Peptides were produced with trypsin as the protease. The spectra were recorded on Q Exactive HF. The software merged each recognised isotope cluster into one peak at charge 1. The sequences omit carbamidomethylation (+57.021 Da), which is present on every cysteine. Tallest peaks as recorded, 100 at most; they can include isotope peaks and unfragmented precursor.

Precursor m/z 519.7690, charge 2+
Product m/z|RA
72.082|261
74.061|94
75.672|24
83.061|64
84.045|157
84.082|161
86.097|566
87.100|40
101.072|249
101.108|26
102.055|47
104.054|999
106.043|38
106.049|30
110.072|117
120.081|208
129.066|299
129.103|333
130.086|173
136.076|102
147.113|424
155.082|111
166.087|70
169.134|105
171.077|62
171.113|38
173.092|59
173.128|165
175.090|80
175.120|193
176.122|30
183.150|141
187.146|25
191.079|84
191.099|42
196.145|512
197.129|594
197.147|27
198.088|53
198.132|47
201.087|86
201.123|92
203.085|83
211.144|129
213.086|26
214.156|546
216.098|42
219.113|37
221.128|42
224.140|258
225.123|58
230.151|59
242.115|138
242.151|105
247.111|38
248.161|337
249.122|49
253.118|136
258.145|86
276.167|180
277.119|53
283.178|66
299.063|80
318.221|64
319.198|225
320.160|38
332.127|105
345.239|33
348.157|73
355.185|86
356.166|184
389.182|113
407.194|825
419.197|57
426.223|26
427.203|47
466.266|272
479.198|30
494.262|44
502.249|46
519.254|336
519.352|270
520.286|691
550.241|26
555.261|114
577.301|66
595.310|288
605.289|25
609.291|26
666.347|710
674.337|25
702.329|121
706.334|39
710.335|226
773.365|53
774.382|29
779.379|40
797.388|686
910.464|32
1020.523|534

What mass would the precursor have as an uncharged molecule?
Result 1037.523 Da; calc: (m/z − 1.00728) × 2.

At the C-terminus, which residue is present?
Lysine [K].

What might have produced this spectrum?
QIMAEFATK
Assignment confidence: very high, 99%

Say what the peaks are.
  74.061 imm T
  84.045 imm E-H2O
  84.082 imm K-NH3
  86.097 imm L/I
  87.100 imm L/I M+1
  101.072 a1
  101.108 imm K
  102.055 imm E
  104.054 imm M
  120.081 imm F
  129.103 y1-H2O
  130.086 y1-NH3
  147.113 y1
  155.082 int AT-H2O
  173.092 int AT
  175.090 int MA-CO
  201.087 int AE
  203.085 int MA
  214.156 a2
  219.113 int FA
  224.140 b2-H2O
  225.123 b2-NH3
  230.151 y2-H2O
  242.151 b2
  248.161 y2
  249.122 int EF-CO
  277.119 int EF
  319.198 y3
  320.160 int FAT
  332.127 int MAE
  348.157 int AEF
  355.185 b3-H2O
  356.166 b3-NH3
  419.197 int AEFA
  426.223 b4-H2O
  427.203 b4-NH3
  466.266 y4
  479.198 int MAEF
  555.261 b5-H2O
  577.301 y5-H2O
  595.310 y5
  666.347 y6
  702.329 b6-H2O
  773.365 b7-H2O
  779.379 y7-H2O
  797.388 y7
  910.464 y8

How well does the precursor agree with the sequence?
With a calculated m/z of 519.7681, the error comes to +1.8 ppm.

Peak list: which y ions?
y1, y2, y3, y4, y5, y6, y7 and y8.

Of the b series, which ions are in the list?
b2.